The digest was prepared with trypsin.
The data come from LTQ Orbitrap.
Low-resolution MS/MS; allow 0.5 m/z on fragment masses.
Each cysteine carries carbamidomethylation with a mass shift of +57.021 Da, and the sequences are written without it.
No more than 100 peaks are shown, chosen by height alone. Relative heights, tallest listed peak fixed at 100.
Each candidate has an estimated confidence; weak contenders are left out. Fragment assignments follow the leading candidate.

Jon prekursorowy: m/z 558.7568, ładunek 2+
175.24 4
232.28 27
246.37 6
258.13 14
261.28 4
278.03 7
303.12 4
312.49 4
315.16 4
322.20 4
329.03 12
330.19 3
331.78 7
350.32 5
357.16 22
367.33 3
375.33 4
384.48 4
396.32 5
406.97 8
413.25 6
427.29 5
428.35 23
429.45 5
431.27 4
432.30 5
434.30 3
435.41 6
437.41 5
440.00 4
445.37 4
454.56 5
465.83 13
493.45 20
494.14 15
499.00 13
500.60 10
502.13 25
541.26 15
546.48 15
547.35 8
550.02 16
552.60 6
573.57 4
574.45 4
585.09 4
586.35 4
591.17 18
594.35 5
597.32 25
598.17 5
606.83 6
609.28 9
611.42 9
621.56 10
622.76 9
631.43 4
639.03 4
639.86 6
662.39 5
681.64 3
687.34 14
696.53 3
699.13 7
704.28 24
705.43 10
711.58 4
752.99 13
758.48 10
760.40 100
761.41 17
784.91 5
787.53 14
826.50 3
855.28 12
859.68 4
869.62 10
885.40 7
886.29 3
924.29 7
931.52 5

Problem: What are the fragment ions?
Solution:
175.24: y1 +R
232.28: y2 +G
413.25: y3 +T[Phospho]
597.32: y5 +AL
760.40: y6 +Y
465.83: y8++ +AV
258.13: b3 +GEA
357.16: b4 +V
591.17: b6 +YA
704.28: b7 +L
885.40: b8 +T[Phospho]
315.16: y3-H3PO4
428.35: y4-H3PO4
662.39: y6-H3PO4
550.02: prec-H2O++
429.45: y4-H3PO4 iso1
598.17: y5 iso1
705.43: b7 iso1
886.29: b8 iso1

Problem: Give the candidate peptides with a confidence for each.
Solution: GEAVYALT[Phospho]GR
Reliability: 99%

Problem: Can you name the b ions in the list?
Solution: b3, b4, b6, b7 and b8.

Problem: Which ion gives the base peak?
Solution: m/z 760.40: y6, the last 6 residues (YALTGR), charge 1+.

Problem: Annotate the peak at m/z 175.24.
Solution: Ion y1 is the peak at m/z 175.24: the last residue (R), charge 1+.